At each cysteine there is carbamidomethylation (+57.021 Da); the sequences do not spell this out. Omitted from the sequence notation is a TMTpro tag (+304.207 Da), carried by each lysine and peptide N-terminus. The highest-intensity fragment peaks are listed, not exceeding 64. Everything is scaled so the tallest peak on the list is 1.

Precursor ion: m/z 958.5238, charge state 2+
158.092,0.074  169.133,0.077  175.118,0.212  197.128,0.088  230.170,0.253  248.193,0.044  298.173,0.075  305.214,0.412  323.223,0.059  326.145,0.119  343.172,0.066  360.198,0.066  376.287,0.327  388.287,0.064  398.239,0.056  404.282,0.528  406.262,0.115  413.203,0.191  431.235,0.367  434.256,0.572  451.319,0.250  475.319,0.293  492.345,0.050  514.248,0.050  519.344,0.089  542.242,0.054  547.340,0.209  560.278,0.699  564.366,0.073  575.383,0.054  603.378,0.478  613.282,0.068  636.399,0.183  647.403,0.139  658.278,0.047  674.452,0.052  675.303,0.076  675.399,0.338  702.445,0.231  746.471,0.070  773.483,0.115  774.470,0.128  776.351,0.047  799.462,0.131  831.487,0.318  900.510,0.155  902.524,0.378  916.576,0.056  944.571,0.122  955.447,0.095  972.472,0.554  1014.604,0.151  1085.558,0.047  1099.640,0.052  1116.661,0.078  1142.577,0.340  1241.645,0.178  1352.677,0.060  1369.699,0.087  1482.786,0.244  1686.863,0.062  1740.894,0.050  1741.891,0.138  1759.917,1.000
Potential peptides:
* ELQVGIPVTDEAGQR (0.99)
Molecular formula: C76[13C]7H139N21[15N]2O28; Calculated monoisotopic mass: 1915.0335 Da; Precursor mass error: -0.3 ppm; Backbone bonds with an ion: 12 of 14; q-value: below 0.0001; From protein: Sideroflexin-3 (Sfxn3, Q91V61); Position in protein: 199-213; Protein's organism: Mus musculus; Neutral mass: 1915.033 Da
Fragment assignments: y5 (560.278), b1 (434.256), y9 (972.472), tag ion (305.214), y4 (431.235), y11 (1142.577), b3 (675.399), b5 (831.487), y14 (1482.786), y1 (175.118), b2 (547.340), int. PVTD (413.203), y12 (1241.645), a3 (647.403), b4 (774.470), b6 (944.571), a1 (406.262), y9-17 (955.447), a2 (519.344), int. PV (197.128), y13 (1369.699), int. PV-28 (169.133), y6 (675.303), int. PVT (298.173), y1-17 (158.092), a4 (746.471), int. PVTDEA (613.282), y3-17 (343.172), y3 (360.198), y13-17 (1352.677), int. LQVG (398.239), a6 (916.576), int. PVTDE (542.242), y6-17 (658.278), y7 (776.351), y10 (1085.558)

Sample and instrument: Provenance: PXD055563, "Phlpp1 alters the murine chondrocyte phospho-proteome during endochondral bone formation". The sample was prepared from Mus musculus. Sample details: material: chondrocytes; extract: total protein (unenriched); fraction: 09. Peptides were generated by digestion with trypsin. The mass spectrometer used for acquisition was Orbitrap Fusion Lumos.